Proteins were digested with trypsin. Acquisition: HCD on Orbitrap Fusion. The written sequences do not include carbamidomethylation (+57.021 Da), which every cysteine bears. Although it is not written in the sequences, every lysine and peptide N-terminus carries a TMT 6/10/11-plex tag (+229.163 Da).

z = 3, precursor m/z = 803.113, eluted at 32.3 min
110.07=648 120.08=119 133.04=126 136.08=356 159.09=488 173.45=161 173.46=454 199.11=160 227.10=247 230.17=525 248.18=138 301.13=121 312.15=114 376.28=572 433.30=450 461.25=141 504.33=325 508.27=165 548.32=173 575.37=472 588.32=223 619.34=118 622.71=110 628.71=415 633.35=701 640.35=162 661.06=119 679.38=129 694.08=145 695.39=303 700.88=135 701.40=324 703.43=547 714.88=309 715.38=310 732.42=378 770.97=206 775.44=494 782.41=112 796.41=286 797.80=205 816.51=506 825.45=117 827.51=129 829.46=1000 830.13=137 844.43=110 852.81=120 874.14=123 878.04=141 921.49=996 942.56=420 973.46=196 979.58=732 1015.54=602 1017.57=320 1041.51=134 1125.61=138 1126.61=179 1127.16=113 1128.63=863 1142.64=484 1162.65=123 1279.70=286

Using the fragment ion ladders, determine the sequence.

Precursor m/z = 803.113, charge = 3+, neutral mass = 2406.317 Da.

Reading from the C-terminal end, the y series starts at water plus a proton (19.018):
y1 376.28: +357.26 = K(+229.16)
y2 504.33: +128.05 = Q
y3 575.37: +71.04 = A
y4 703.43: +128.06 = Q
y5 816.51: +113.08 = L/I
y6 979.58: +163.07 = Y
y7 1142.64: +163.06 = Y
y8 1279.70: +137.06 = H
Gap from the last y ion to MH+: 1127.62 = a stretch of undetermined residues

b ladder, read from the N-terminal end, beginning with a proton (1.007):
b 588.32: +587.31 = a stretch of undetermined residues
b 701.40: +113.08 = L/I
b 829.46: +128.06 = Q
b 1015.54: +186.08 = W
b 1128.63: +113.09 = L/I

Partial sequence: <gap 587.31>LQWLHYYLQAQK. L is written for L/I.

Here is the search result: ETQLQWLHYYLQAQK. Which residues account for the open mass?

[TMT6plex]-ETQ accounts for the 587.31 gap (calc. 587.312).
Total: 2406.310 Da calculated, 2406.317 Da from the precursor.

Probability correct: 99%
Peak annotations: 376.28 [y1], 504.33 [y2], 575.37 [y3], 703.43 [y4], 816.51 [y5], 979.58 [y6], 1142.64 [y7], 1279.70 [y8], 640.35 [y8^2+], 588.32 [b3], 701.40 [b4], 829.46 [b5], 1015.54 [b6], 1128.63 [b7], 633.35 [b8^2+], 714.88 [b9^2+], 796.41 [b10^2+], 1125.61 [y7-NH3], 301.13 [internal-HY], 110.07 [imm(H)], 136.08 [imm(Y)], 159.09 [imm(W)], 230.17 [cleaved tag], 715.38 [b9^2+ iso1], 1126.61 [y7-NH3 iso1]